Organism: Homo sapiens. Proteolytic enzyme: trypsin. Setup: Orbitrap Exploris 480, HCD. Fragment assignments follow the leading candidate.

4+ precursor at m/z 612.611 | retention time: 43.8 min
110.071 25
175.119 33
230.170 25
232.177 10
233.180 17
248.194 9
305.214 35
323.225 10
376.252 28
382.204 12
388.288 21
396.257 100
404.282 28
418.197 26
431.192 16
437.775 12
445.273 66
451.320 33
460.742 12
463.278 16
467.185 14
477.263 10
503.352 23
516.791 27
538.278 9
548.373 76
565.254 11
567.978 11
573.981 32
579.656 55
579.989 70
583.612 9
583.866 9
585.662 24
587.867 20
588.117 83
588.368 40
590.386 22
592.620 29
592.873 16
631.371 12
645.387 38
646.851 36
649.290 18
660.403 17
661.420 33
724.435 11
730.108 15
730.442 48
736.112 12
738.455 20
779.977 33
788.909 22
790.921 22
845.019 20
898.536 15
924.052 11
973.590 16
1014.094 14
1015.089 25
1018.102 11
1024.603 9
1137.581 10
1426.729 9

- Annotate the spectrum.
  175.119 (y1); 305.214 (tag ion); 396.257 (y4(2+)); 404.282 (b1); 437.775 (y5-98(2+)); 503.352 (b2); 588.117 (prec-98(4+)); 588.368 (prec-98(4+) M+1); 590.386 (b3); 661.420 (b4); 738.455 (b9(2+)); 779.977 (b10-98(2+)); 845.019 (y10-98(2+)); 924.052 (y12-98(2+)); 973.590 (y13-98(2+))

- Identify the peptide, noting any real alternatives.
  [TMTpro]-VVSAPVGK[TMTpro]ET[Phospho]PSK[TMTpro]R
Match confidence: 0.98

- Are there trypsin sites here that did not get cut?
  Missed cleavages: 2; C-terminal to K8 and K13.

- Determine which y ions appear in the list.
  y1 and y4.